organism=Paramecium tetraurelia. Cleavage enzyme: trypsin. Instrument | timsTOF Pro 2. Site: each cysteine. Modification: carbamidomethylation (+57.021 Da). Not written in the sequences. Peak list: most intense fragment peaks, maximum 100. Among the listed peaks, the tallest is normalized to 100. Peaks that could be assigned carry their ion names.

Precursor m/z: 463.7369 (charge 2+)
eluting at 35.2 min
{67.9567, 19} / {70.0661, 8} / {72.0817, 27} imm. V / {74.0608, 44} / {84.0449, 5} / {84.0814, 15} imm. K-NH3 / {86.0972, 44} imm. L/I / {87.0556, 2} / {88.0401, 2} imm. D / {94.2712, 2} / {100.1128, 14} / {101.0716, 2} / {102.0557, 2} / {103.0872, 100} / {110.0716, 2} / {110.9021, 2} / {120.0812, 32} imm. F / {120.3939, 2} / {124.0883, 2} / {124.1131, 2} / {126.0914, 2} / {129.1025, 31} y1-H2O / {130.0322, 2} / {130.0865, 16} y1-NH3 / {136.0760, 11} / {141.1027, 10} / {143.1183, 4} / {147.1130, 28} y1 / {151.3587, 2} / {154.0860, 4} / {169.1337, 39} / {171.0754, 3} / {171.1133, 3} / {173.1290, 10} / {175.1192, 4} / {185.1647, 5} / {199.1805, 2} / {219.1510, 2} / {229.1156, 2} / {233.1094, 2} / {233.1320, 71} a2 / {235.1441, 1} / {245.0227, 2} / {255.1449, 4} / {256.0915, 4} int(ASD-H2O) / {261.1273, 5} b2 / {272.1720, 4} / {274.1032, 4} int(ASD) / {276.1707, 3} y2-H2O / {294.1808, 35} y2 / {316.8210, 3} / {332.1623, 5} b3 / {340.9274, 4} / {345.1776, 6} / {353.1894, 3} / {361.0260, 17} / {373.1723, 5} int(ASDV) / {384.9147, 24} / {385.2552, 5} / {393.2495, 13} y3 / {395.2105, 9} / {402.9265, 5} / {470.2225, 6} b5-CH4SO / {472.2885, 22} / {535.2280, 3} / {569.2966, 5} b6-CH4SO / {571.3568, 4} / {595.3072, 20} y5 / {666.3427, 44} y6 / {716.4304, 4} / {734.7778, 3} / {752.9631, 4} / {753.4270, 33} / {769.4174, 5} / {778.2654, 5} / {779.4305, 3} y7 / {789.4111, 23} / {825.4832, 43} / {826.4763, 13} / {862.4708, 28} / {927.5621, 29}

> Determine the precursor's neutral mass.
The neutral mass is 925.459 Da, from (m/z − 1.00728) × 2.

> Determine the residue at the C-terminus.
That is lysine (K).

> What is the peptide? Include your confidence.
M(+15.99)IASDVFK [very high]

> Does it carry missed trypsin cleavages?
None present.